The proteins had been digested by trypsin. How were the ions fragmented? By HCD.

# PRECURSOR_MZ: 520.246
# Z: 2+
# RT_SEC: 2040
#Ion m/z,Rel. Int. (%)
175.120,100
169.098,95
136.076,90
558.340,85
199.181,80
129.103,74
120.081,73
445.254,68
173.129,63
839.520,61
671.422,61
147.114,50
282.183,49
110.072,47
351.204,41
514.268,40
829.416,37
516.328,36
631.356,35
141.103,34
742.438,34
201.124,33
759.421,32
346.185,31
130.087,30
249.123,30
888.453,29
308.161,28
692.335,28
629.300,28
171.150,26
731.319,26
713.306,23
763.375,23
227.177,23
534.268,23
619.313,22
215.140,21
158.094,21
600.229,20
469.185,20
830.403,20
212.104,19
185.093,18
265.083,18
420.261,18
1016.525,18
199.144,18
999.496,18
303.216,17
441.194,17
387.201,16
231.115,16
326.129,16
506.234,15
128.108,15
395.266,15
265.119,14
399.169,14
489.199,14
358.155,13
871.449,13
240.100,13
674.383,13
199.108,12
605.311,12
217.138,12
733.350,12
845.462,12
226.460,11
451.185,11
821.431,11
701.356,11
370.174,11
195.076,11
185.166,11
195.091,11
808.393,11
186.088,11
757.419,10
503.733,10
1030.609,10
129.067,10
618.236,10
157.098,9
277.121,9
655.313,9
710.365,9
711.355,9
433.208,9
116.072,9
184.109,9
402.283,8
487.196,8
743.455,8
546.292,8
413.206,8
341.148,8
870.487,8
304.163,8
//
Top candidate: EFASAFPDR
Assignment confidence: fairly high, 90%
Modified residues: none
Monoisotopic mass: 1038.4771 Da
Intensity explained: 14%
Peak labels: 175.120: y1+, 120.081: immonium F, 249.123: a2+, 692.335: y6+, 763.375: y7+, 534.268: y4+, 158.094: y1-NH3+, 387.201: y3+, 506.234: b5+, 605.311: y5+, 370.174: y3-NH3+, 277.121: b2+
Apparently also in the isolation window: NPSLDYGFK [z=2] - 147.114: y1+, 212.104: b2+, 351.204: y3+, 514.268: y4+, 629.300: y5+, 829.416: y7+